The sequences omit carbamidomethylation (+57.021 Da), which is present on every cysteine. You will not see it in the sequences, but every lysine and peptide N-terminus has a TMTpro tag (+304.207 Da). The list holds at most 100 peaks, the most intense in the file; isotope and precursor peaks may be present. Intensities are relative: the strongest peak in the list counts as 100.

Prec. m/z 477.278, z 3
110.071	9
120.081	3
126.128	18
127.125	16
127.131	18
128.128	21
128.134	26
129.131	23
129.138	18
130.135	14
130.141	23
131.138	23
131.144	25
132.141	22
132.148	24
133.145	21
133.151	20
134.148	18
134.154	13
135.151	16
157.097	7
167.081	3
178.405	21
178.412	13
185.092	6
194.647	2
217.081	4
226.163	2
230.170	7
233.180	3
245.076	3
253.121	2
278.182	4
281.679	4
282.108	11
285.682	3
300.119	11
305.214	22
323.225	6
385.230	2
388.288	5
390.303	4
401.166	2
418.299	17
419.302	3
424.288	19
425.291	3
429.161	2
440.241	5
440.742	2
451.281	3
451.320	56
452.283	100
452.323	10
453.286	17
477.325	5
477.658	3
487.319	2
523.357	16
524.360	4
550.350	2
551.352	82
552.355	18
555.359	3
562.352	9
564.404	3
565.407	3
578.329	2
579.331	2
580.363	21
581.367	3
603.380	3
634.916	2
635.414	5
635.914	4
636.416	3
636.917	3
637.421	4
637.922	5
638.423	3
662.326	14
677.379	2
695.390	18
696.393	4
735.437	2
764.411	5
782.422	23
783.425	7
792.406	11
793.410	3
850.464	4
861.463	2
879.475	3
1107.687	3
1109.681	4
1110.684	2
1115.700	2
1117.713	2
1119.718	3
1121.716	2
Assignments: 451.320: y(1) +K; 226.163: y(1)²⁺; 580.363: y(2) +E; 695.390: y(3) +D; 782.422: y(4) +S; 879.475: y(5) +P; 440.241: y(5)²⁺; 452.283: b(1) +F; 551.352: b(2) +V; 735.437: b(4) +PS; 850.464: b(5) +D; 562.352: y(2)-H2O; 281.679: y(2)-H2O²⁺; 677.379: y(3)-H2O; 764.411: y(4)-H2O; 861.463: y(5)-H2O; 424.288: a(1); 523.357: a(2); 157.097: int PS-CO; 167.081: int PS-H2O; 185.092: int PS; 217.081: int DE-CO; 245.076: int DE; 282.108: int PSD-H2O; 300.119: int PSD; 429.161: int PSDE; 120.081: F immonium; 305.214: intact tag; 126.128: tag reporter; 127.125: tag reporter; 127.131: tag reporter; 128.128: tag reporter; 128.134: tag reporter; 129.131: tag reporter; 129.138: tag reporter; 130.135: tag reporter; 130.141: tag reporter; 131.138: tag reporter; 131.144: tag reporter; 132.141: tag reporter; 132.148: tag reporter; 133.145: tag reporter; 133.151: tag reporter; 134.148: tag reporter; 134.154: tag reporter; 135.151: tag reporter; 425.291: a(1) M+1; 440.742: y(5)²⁺ M+1; 452.323: y(1) M+1; 453.286: b(1) M+1; 524.360: a(2) M+1; 552.355: b(2) M+1; 581.367: y(2) M+1; 696.393: y(3) M+1; 783.425: y(4) M+1
Sequence: FVPSDEK - 99%
Mods: only the fixed ones
Formula: C53[13C]14H106N10[15N]4O19
Calculated mass: 1428.8110 Da
Matched intensity: 81%
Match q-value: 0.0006
Protein: Parafibromin (CDC73, Q6P1J9)
Position in protein: 386-392
Stretches of unproven order: none

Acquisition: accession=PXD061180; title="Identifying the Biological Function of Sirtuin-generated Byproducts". Sample origin: Homo sapiens. The study asks whether O-acetyl-ADP-ribose, a byproduct of sirtuin deacetylation, and related metabolites bind proteins. HCT116 cell lysates were treated with water or each metabolite, heated over a temperature gradient, and the soluble proteome was quantified in one TMTpro multiplex using a proteome integral solubility (PISA) assay. The runs are basic reversed-phase fractions of that single multiplex. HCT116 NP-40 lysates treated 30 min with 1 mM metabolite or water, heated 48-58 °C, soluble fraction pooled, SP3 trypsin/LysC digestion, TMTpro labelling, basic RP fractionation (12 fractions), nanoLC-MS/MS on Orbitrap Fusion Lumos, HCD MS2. Recorded for this sample: strain: HCT116; material: cell lysate; extract: soluble fraction after 48-58 °C heat gradient; multiplexed treatments: water control, O-acetyl-ADP-ribose, ADP-ribose, nicotinamide, NAD, AMP (1 mM each). Protease: trypsin. Fragment spectra were generated by HCD and measured on Orbitrap Fusion Lumos.